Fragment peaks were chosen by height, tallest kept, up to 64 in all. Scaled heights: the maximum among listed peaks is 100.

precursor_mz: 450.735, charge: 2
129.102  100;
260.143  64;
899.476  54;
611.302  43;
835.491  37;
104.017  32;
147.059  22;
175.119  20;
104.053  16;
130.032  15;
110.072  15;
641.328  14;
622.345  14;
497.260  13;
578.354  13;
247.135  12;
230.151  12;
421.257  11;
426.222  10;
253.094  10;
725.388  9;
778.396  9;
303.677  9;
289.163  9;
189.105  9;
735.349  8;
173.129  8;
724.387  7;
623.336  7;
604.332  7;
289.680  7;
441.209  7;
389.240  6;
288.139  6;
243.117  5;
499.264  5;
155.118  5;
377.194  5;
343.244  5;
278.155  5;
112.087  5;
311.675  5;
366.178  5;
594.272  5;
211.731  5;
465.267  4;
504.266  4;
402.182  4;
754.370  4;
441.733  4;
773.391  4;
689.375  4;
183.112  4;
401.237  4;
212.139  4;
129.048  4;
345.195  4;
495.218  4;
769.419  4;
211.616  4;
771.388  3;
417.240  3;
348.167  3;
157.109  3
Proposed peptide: MKHDIEK
Assignment confidence: 99%
Modifications: none
Elemental formula: C38H65N11O12S
Theoretical neutral mass: 899.4535 Da
Intensity explained: 30%
Bonds covered: 4 of 6
Species: Bacillus subtilis
Order not shown by the fragments: I5-K7
Assignments:
104.053 immonium M
110.072 immonium H
129.102 y1-H2O
243.117 b2-NH3
260.143 b2
389.240 y3
441.733 p-H2O^2+
504.266 y4
641.328 y5
769.419 y6

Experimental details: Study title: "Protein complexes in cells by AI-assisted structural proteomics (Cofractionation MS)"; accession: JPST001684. The sample analysed here came from Bacillus subtilis subsp. subtilis str. 168. Conditions of this sample: strain: 168. The protein sample was treated with trypsin for digestion. Instrument: Q Exactive.